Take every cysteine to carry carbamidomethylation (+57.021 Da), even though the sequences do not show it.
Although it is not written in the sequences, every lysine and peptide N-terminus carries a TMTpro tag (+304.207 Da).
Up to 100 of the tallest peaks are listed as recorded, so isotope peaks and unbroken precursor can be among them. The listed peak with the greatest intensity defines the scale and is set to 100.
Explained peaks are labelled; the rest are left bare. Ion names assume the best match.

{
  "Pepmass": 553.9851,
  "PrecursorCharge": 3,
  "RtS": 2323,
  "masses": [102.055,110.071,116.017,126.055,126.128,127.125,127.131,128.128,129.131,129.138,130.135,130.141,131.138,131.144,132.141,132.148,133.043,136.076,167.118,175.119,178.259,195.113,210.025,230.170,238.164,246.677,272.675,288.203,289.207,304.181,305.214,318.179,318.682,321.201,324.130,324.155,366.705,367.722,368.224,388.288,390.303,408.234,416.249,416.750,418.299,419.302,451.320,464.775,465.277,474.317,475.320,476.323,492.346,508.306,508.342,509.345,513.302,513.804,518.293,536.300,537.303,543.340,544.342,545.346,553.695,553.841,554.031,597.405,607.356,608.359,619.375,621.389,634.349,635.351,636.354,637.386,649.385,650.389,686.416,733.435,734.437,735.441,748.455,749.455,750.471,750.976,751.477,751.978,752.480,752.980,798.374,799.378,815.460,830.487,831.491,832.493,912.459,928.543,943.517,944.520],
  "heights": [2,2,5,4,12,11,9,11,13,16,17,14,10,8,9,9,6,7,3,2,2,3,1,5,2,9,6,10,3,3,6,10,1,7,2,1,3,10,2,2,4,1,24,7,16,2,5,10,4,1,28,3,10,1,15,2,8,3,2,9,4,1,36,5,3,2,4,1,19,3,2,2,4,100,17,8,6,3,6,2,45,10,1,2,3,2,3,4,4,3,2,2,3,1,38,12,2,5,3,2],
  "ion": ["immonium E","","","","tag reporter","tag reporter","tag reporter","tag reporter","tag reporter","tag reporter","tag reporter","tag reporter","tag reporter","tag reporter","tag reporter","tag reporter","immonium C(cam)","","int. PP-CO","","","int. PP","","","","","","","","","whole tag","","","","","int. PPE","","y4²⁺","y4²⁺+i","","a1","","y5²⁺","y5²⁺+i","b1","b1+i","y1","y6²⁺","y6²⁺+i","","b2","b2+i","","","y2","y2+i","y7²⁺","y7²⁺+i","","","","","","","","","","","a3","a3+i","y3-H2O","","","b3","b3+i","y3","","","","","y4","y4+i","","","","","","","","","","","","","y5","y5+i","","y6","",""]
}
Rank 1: LGCPPPPEGK - high, 99%
Mods: only the fixed ones | Monoisotopic mass: 1658.9311 Da | Precursor error: +1.4 ppm | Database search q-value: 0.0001 | Observed mass: 1658.933 Da | Order not shown by the fragments: none
Looks chimeric with: SGSIVVEGHELHEEDIR/4 at m/z 553.29, with y1 175.119, y2 288.203, b3 536.300, b4 649.385, b5 748.455, y6 798.374

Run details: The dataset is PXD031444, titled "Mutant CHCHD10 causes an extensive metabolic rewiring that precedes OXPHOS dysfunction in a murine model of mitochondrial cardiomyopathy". organism=Mus musculus. Cleavage enzyme: trypsin. How were the spectra acquired? On Orbitrap Fusion Lumos, using HCD.